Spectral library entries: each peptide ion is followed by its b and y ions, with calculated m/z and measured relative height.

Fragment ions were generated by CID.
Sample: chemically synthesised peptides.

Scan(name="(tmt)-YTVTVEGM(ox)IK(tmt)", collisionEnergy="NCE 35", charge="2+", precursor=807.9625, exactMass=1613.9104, mz=np.array([376.2757,393.2336,494.2812,593.3496,693.4167,694.3973,793.4657,822.4592,922.5083,1022.5754,1121.6438,1222.6914,1239.6493]), rel=np.array([67,67,33,67,67,67,67,33,100,67,33,33,33]), assignment=["y1","b1","b2","b3","y4","b4","b5","y5","b6","y7","y8","y9","b9"])

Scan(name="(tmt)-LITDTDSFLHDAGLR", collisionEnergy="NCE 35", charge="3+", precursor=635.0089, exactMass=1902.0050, mz=np.array([288.2030,334.6774,343.2543,345.2245,391.2194,416.2616,456.3383,464.7536,508.2696,531.2885,557.3860,565.7831,616.3069,668.3475,672.4130,673.8204,686.8691,724.3442,744.3826,773.4606,779.9012,780.8863,781.4315,808.4119,864.9539,888.4876,928.4999,975.5196,1015.5320,1122.5880,1130.5588,1235.6721]), rel=np.array([4,45,16,8,14,61,22,9,91,66,13,7,31,100,55,28,12,5,29,9,16,9,46,11,22,57,12,24,4,25,1,21]), assignment=["y2","y6++","b1","y3","y7++","y4","b2","y8++","y9++","y5","b3","y10++","y11++","y6","b4","y12++","b10++","y13++","b11++","b5","b12++","y14++","y7","b13++","b14++","b6","y8","b7","y9","b8","y10","b9"])

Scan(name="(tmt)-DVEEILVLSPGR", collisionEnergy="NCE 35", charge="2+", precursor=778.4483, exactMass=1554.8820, mz=np.array([329.1932,345.1971,416.2252,444.2656,492.2979,529.3093,573.3082,606.3533,628.3777,702.3508,741.4617,815.4348,854.5458,928.5189,983.5884,1027.5873,1112.6310,1140.6714,1211.6995,1227.7034,1381.7776]), rel=np.array([26,64,48,24,3,47,59,2,43,88,59,76,50,90,58,100,56,56,58,40,11]), assignment=["y3","b1","y4","b2","y9++","y5","b3","y11++","y6","b4","y7","b5","y8","b6","y9","b7","y10","b8","y11","b9","b11"])

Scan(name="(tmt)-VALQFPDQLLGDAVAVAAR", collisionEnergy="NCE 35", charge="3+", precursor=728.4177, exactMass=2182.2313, mz=np.array([246.1561,317.1932,329.2386,400.2757,416.2616,471.7720,487.2987,513.3598,528.3140,586.3671,592.3433,641.4184,649.8568,657.4042,698.3832,771.9174,772.4312,788.4868,829.4526,835.9467,885.5396,892.4887,942.5367,1000.5665,1055.6207,1128.6251,1241.7091,1298.7063,1354.7932]), rel=np.array([18,58,6,3,67,6,52,12,12,45,3,33,12,30,73,9,33,52,100,3,27,3,42,6,6,9,9,3,6]), assignment=["y2","y3","b1","b2","y4","y10++","y5","b3","y11++","y6","y12++","b4","y13++","y7","y14++","y15++","y8","b5","y9","y16++","b6","y17++","y10","b7","y11","b8","b9","y13","b10"])

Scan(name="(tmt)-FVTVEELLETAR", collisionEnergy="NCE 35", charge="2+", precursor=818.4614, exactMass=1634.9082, mz=np.array([246.1561,347.2037,377.2386,476.3070,577.3547,589.3304,676.4232,702.4145,805.4657,831.4570,934.5083,960.4996,1047.5924,1059.5681,1160.6764,1259.6842,1289.7190,1390.7667,1461.8038]), rel=np.array([1,19,48,45,29,10,25,37,28,26,59,35,41,26,100,57,27,3,5]), assignment=["y2","y3","b1","b2","b3","y5","b4","y6","b5","y7","b6","y8","b7","y9","b8","y11","b9","b10","b11"])

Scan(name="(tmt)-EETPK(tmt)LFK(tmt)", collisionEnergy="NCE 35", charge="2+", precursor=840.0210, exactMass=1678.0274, mz=np.array([359.2128,376.2757,488.2554,497.3467,522.3105,523.3442,545.8730,578.8525,589.3031,596.3969,636.4282,652.3867,660.9182,686.3558,993.6861,1043.6138,1090.7389,1156.6978,1191.7865,1303.7662,1320.8291]), rel=np.array([20,32,53,2,3,36,61,9,52,50,20,30,85,5,5,20,100,25,57,40,27]), assignment=["b1","y1","b2","y4++","b5++","y2","y5++","b6++","b3","y6++","y3","b7++","y7++","b4","y4","b5","y5","b6","y6","b7","y7"])

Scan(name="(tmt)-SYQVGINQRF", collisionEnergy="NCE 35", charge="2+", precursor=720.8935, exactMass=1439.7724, mz=np.array([317.2022,450.2459,480.2656,481.2643,564.2889,608.3242,638.3540,677.3729,707.3926,734.3944,764.4140,833.4628,877.4981,961.5214,991.5410,1119.5996,1124.5847]), rel=np.array([9,4,15,4,15,34,100,4,26,26,19,17,32,15,15,6,17]), assignment=["b1","y3","b2","y8++","y4","b3","b9++","y5","b4","y6","b5","y7","b6","y8","b7","b8","y9"])

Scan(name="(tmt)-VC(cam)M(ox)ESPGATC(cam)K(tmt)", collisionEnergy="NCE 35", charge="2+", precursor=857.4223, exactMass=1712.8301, mz=np.array([637.3541,765.4127,862.4654,949.4321]), rel=np.array([33,67,67,100]), assignment=["y3","y5","y6","b6"])

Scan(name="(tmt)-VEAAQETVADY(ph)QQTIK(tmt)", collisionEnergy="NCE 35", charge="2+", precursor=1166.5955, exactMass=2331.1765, mz=np.array([329.2386,376.2757,458.2812,489.3598,529.3184,590.4075,600.3555,718.4661,728.4140,846.5247,857.4566,958.5043,1057.5728,1089.5543,1128.6099,1204.5812,1243.6367,1275.6184,1374.6868,1475.7345,1486.6664,1604.7770,1614.7250,1742.7836,1803.8727,1843.8313,1874.9098,1956.9153]), rel=np.array([3,45,35,16,32,20,35,13,45,13,65,48,59,93,50,36,96,100,28,42,10,6,9,10,11,4,15,14]), assignment=["b1","y1","b2","y2","b3","y3","b4","y4","b5","y5","b6","b7","b8","y6","b9","y7","b10","y8","y9","y10","b11","y11","b12","b13","y13","b14","y14","b15"])

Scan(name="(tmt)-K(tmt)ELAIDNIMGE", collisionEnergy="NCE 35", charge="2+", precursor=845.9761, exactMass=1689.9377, mz=np.array([336.1224,507.3416,564.8551,587.4281,621.8765,678.2763,716.4707,743.9388,772.4495,829.5547,900.5919,1013.6760,1128.7029,1242.7458,1355.8298]), rel=np.array([2,8,77,3,98,100,6,55,29,5,7,8,9,3,4]), assignment=["y3","b5++","b6++","b1","b7++","y6","b2","b9++","b10++","b3","b4","b5","b6","b7","b8"])

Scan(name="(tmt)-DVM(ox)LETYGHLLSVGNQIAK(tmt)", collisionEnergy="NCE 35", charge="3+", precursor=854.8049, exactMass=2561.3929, mz=np.array([345.1971,376.2757,444.2656,447.3128,560.3969,591.3010,636.3979,646.3131,688.4555,702.8552,704.3850,733.4380,759.3972,802.4984,814.9697,833.4276,859.5199,865.4935,880.9581,930.0148,934.4753,937.9796,958.5883,986.5569,1002.0089,1045.6204,1058.5509,1060.0746,1094.0695,1097.5386,1109.6088,1154.5601,1158.7043,1271.7885,1291.6190]), rel=np.array([2,16,1,16,13,2,2,49,14,29,7,6,53,22,6,100,24,2,11,3,3,5,18,2,22,32,19,10,7,6,2,11,21,5,2]), assignment=["b1","y1","b2","y2","y3","b3","y10++","b9++","y4","b10++","b4","y12++","b11++","y5","y13++","b5","y6","y14++","b14++","y15++","b6","b15++","y7","y16++","b16++","y8","b17++","y17++","b18++","b7","y18++","b8","y9","y10","b9"])

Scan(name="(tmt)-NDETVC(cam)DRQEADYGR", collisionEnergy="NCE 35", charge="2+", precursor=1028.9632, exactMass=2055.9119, mz=np.array([344.2131,395.2037,459.2401,497.7387,510.2307,581.2678,588.2827,689.3303,710.3104,735.3255,738.8329,788.3987,799.8468,831.8650,838.3690,857.3603,913.3967,941.9074,948.4294,994.4701,1063.4563,1219.5575,1347.6161,1368.5961,1469.6438,1476.6587,1547.6958,1598.6864,1662.7227,1882.8075]), rel=np.array([4,94,26,3,3,13,13,4,4,8,3,8,57,30,20,10,4,9,6,56,82,5,4,2,3,16,5,10,100,3]), assignment=["b1","y3","b2","y8++","y4","y5","b3","b4","y6","y12++","b10++","b5","y13++","b12++","y7","y14++","b13++","b14++","b6","y8","b7","b8","b9","y11","y12","b10","b11","y13","b12","b14"])